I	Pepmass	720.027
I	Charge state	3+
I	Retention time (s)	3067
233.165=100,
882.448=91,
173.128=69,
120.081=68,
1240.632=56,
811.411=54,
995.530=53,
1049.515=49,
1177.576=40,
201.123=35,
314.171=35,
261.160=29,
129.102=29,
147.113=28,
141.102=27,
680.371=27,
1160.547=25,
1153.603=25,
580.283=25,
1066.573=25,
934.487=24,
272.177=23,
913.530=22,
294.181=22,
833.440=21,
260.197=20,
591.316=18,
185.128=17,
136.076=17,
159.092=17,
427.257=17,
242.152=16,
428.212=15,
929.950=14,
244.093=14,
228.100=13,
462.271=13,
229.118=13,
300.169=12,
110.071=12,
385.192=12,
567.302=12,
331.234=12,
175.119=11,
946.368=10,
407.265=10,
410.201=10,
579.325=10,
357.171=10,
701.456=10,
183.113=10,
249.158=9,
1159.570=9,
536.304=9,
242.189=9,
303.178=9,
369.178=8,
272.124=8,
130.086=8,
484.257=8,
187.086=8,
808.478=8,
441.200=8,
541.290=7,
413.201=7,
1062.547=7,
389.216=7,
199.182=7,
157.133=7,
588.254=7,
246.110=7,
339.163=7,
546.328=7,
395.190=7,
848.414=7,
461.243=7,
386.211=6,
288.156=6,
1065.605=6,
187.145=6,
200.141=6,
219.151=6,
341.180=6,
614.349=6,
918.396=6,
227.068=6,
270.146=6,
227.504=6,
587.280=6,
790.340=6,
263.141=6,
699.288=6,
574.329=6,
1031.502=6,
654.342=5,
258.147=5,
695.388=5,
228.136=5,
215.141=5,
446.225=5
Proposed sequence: LWYC[Carbamidomethyl]DLHQEPN[Deamidated]GITGILK, 0.90
Mods: carbamidomethylation on C4 and deamidation on N11
Molecular formula: C98H148N24O29S
Matched intensity: 15%
Cleavages seen: 8 of 17
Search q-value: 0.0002
Protein: Prolyl endopeptidase (PREP, Q9XTA2)
Location: 261-278
Taxon: Bos taurus
Precursor neutral mass: 2157.059 Da
Stretches of unproven order: L1-W2, C4-L6, H7-E9, P10-N11, G12-G15
Fragment ions: 129.102 (y1-H2O), 147.113 (y1), 1153.603 (y11-NH3), 272.177 (a2), 913.530 (y9), 260.197 (y2), 136.076 (imm(Y)), 159.092 (imm(W)), 929.950 (y16²⁺), 300.169 (b2), 110.071 (imm(H)), 701.456 (y7), 130.086 (y1-NH3), 848.414 (y15²⁺), 187.145 (y3²⁺), 654.342 (y12²⁺)

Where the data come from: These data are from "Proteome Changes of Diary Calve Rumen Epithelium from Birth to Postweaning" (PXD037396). The biological source of the sample is Bos taurus. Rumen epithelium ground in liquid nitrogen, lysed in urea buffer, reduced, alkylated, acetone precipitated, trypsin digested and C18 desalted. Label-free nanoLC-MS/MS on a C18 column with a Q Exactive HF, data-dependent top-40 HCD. Sample conditions: strain: Holstein; material: rumen epithelium. The proteins were cleaved with trypsin. Note that the data were acquired on Q Exactive HF with HCD fragmentation.